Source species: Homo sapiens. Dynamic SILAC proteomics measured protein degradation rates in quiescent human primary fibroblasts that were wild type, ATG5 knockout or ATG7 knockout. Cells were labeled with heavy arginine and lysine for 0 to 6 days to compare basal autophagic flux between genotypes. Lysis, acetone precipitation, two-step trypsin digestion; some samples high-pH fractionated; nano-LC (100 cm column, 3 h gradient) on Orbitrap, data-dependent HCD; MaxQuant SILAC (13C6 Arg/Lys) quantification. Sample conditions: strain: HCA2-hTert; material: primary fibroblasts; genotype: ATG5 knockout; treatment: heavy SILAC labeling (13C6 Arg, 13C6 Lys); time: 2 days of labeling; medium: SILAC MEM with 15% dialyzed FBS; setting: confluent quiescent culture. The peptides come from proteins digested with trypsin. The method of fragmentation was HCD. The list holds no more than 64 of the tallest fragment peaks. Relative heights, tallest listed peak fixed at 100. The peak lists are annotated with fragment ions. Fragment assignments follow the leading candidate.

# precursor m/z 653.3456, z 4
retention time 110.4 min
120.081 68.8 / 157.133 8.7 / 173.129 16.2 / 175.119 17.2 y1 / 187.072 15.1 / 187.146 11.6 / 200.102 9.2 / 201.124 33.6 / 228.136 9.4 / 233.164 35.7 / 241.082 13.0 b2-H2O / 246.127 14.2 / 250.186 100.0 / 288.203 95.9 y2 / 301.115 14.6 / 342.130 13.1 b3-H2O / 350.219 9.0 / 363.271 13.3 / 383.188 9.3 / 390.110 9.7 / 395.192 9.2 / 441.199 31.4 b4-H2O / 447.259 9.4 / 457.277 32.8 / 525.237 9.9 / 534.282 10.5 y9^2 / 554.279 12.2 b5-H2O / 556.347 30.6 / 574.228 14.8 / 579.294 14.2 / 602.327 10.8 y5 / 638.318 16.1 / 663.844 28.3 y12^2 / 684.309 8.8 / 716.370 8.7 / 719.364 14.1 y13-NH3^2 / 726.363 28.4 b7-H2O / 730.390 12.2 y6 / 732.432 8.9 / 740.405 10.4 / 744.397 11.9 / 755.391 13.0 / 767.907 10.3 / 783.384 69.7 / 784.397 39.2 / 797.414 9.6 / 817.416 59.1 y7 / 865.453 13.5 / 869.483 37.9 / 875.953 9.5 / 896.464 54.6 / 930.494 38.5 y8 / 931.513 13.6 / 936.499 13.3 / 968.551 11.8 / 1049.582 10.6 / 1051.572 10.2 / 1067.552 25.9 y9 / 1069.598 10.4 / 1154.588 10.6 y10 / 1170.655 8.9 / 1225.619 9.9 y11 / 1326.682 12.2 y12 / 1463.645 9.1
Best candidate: EETVLATVQALQTASHLSQQADLR selected as M+1
Match confidence: fairly high, 90%
PTMs: none | Calculated monoisotopic mass: 2608.3457 Da | Intensity explained: 33% | Backbone bonds with an ion: 10 of 23 | Source protein: Dolichyl-diphosphooligosaccharide--protein glycosyltransferase subunit 2 (RPN2, P04844) | Position in protein: 155-178 | Precursor neutral mass: 2609.353 Da (M+1 peak)